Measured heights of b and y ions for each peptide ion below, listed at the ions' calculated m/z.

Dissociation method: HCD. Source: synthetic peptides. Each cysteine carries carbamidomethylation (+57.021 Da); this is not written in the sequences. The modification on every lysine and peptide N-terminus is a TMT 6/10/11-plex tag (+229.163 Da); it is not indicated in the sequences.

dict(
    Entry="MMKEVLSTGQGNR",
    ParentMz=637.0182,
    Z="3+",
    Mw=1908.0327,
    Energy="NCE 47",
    peak_list=[
    (175.119, 0.78, "y1"),
    (289.162, 0.06, "y2"),
    (346.183, 0.12, "y3"),
    (361.211, 0.56, "b1"),
    (425.258, 0.15, "b3^2+"),
    (466.251, 0.02, "y9^2+"),
    (474.242, 0.06, "y4"),
    (489.779, 1.00, "b4^2+"),
    (492.251, 0.24, "b2"),
    (531.263, 0.18, "y5"),
    (539.314, 0.45, "b5^2+"),
    (595.856, 0.19, "b6^2+"),
    (632.311, 0.11, "y6"),
    (639.372, 0.10, "b7^2+"),
    (709.402, 0.06, "y11^2+"),
    (719.343, 0.24, "y7"),
    (832.427, 0.19, "y8"),
    (931.496, 0.13, "y9"),
    (978.552, 0.06, "b4"),
    (1060.538, 0.08, "y10")
]
)

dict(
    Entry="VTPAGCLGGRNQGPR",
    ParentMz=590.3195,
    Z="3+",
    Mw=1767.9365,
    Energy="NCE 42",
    peak_list=[
    (175.119, 0.36, "y1"),
    (272.172, 0.14, "y2"),
    (329.193, 0.22, "y3"),
    (329.239, 0.59, "b1"),
    (392.712, 0.02, "y7^2+"),
    (421.223, 0.05, "y8^2+"),
    (430.286, 1.00, "b2"),
    (457.252, 0.15, "y4"),
    (477.765, 0.09, "y9^2+"),
    (557.780, 0.02, "y10^2+"),
    (571.295, 0.21, "y5"),
    (586.291, 0.07, "y11^2+"),
    (598.376, 0.36, "b4"),
    (599.832, 0.07, "b10^2+"),
    (621.810, 0.07, "y12^2+"),
    (655.398, 0.56, "b5"),
    (656.853, 0.05, "b11^2+"),
    (670.336, 0.51, "y13^2+"),
    (720.860, 0.34, "y14^2+"),
    (749.393, 0.09, "b13^2+"),
    (784.417, 0.09, "y7"),
    (797.920, 0.09, "b14^2+"),
    (815.428, 0.26, "b6"),
    (841.439, 0.05, "y8"),
    (928.512, 0.02, "b7"),
    (985.534, 0.02, "b8"),
    (1339.665, 0.02, "y13")
]
)

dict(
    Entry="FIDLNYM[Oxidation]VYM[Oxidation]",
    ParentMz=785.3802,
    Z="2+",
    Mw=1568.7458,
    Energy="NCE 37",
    peak_list=[
    (166.053, 0.46, "y1"),
    (329.117, 0.45, "y2"),
    (377.239, 0.12, "b1"),
    (428.185, 0.02, "y3"),
    (490.323, 0.11, "b2"),
    (605.350, 0.55, "b3"),
    (718.434, 0.26, "b4"),
    (832.477, 1.00, "b5"),
    (995.540, 0.36, "b6"),
    (1142.575, 0.12, "b7"),
    (1241.644, 0.02, "b8")
]
)

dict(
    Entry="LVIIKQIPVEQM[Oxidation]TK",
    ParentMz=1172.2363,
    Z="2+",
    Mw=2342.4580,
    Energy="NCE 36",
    peak_list=[
    (343.254, 0.42, "b1"),
    (376.276, 0.41, "y1"),
    (442.323, 0.61, "b2"),
    (477.323, 0.24, "y2"),
    (555.407, 0.76, "b3"),
    (624.359, 0.04, "y3"),
    (633.949, 0.11, "b7^2+"),
    (668.491, 0.45, "b4"),
    (732.010, 0.04, "b9^2+"),
    (752.417, 0.05, "y4"),
    (796.531, 0.05, "b10^2+"),
    (838.495, 0.03, "y10^2+"),
    (860.560, 0.03, "b11^2+"),
    (881.460, 0.05, "y5"),
    (895.036, 0.05, "y11^2+"),
    (951.579, 0.04, "y12^2+"),
    (1001.113, 0.04, "y13^2+"),
    (1025.749, 0.47, "b5"),
    (1077.581, 0.46, "y7"),
    (1153.807, 1.00, "b6"),
    (1190.665, 0.11, "y8"),
    (1266.891, 0.86, "b7"),
    (1318.724, 0.09, "y9"),
    (1463.013, 0.08, "b9"),
    (1592.055, 0.09, "b10"),
    (1720.114, 0.05, "b11")
]
)

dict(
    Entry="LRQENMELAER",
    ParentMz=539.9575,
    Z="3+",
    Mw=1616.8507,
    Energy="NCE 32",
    peak_list=[
    (175.119, 1.00, "y1"),
    (244.645, 0.02, "y4^2+"),
    (250.181, 0.16, "b2^2+"),
    (304.162, 0.07, "y2"),
    (314.211, 0.05, "b3^2+"),
    (343.254, 0.07, "b1"),
    (375.199, 0.28, "y3"),
    (378.732, 0.27, "b4^2+"),
    (435.753, 0.17, "b5^2+"),
    (488.283, 0.59, "y4"),
    (499.355, 0.07, "b2"),
    (501.274, 0.14, "b6^2+"),
    (565.795, 0.88, "b7^2+"),
    (617.325, 0.39, "y5"),
    (622.337, 0.58, "b8^2+"),
    (638.309, 0.02, "y10^2+"),
    (657.856, 0.60, "b9^2+"),
    (722.377, 0.68, "b10^2+"),
    (748.366, 0.22, "y6"),
    (756.457, 0.03, "b4"),
    (862.409, 0.19, "y7"),
    (870.500, 0.03, "b5"),
    (991.451, 0.04, "y8"),
    (1119.510, 0.05, "y9"),
    (1130.583, 0.06, "b7"),
    (1243.667, 0.02, "b8"),
    (1314.704, 0.02, "b9")
]
)

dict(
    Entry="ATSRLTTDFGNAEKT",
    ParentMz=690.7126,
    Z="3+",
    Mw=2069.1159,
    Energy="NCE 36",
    peak_list=[
    (301.207, 0.07, "b1"),
    (323.198, 0.11, "b4^2+"),
    (402.255, 0.04, "b2"),
    (430.264, 0.02, "b6^2+"),
    (477.323, 0.23, "y2"),
    (480.787, 0.02, "b7^2+"),
    (489.287, 0.06, "b3"),
    (538.301, 1.00, "b8^2+"),
    (606.366, 0.12, "y3"),
    (611.835, 0.03, "b9^2+"),
    (640.346, 0.05, "b10^2+"),
    (645.388, 0.02, "b4"),
    (677.403, 0.12, "y4"),
    (697.367, 0.12, "b11^2+"),
    (732.886, 0.06, "b12^2+"),
    (791.446, 0.05, "y5"),
    (797.407, 0.09, "b13^2+"),
    (848.468, 0.12, "y6"),
    (885.465, 0.03, "y14^2+"),
    (995.536, 0.21, "y7"),
    (1075.594, 0.06, "b8"),
    (1110.563, 0.02, "y8"),
    (1211.611, 0.01, "y9"),
    (1279.684, 0.01, "b10"),
    (1312.658, 0.01, "y10"),
    (1393.727, 0.01, "b11")
]
)

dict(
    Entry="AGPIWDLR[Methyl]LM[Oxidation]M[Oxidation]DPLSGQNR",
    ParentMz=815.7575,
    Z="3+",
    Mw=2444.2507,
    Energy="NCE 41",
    peak_list=[
    (175.119, 0.14, "y1"),
    (289.162, 0.02, "y2"),
    (301.207, 0.19, "b1"),
    (358.229, 0.15, "b2"),
    (386.209, 0.01, "y7^2+"),
    (455.282, 0.03, "b3"),
    (474.242, 0.07, "y4"),
    (561.274, 0.06, "y5"),
    (568.366, 0.22, "b4"),
    (576.840, 0.04, "b8^2+"),
    (633.382, 0.01, "b9^2+"),
    (674.358, 0.02, "y6"),
    (771.411, 1.00, "y7"),
    (837.931, 0.01, "b12^2+"),
    (869.472, 0.45, "b6"),
    (886.438, 0.03, "y8"),
    (982.556, 0.04, "b7"),
    (1044.522, 0.01, "y17^2+")
]
)

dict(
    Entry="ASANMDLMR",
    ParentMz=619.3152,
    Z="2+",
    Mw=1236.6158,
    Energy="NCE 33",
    peak_list=[
    (175.119, 0.42, "y1"),
    (301.207, 0.15, "b1"),
    (306.159, 0.04, "y2"),
    (388.239, 0.06, "b2"),
    (419.243, 0.78, "y3"),
    (459.276, 0.08, "b3"),
    (534.270, 0.02, "y4"),
    (573.319, 0.17, "b4"),
    (665.311, 0.01, "y5"),
    (704.360, 0.08, "b5"),
    (779.354, 0.04, "y6"),
    (819.387, 1.00, "b6"),
    (850.391, 0.05, "y7"),
    (932.471, 0.29, "b7"),
    (937.423, 0.21, "y8"),
    (1063.511, 0.12, "b8")
]
)

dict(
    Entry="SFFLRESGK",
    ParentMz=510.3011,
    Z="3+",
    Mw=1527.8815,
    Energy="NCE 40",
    peak_list=[
    (217.152, 0.02, "y2^2+"),
    (260.668, 0.03, "y3^2+"),
    (317.202, 0.35, "b1"),
    (376.276, 0.20, "y1"),
    (403.240, 0.06, "y5^2+"),
    (433.297, 0.54, "y2"),
    (440.766, 0.18, "b5^2+"),
    (459.782, 0.06, "y6^2+"),
    (464.271, 0.89, "b2"),
    (505.287, 0.05, "b6^2+"),
    (520.329, 0.70, "y3"),
    (533.316, 0.09, "y7^2+"),
    (548.803, 0.02, "b7^2+"),
    (577.314, 0.05, "b8^2+"),
    (606.851, 0.11, "y8^2+"),
    (611.339, 1.00, "b3"),
    (649.372, 0.54, "y4"),
    (724.423, 0.25, "b4"),
    (805.473, 0.01, "y5"),
    (1153.620, 0.01, "b8")
]
)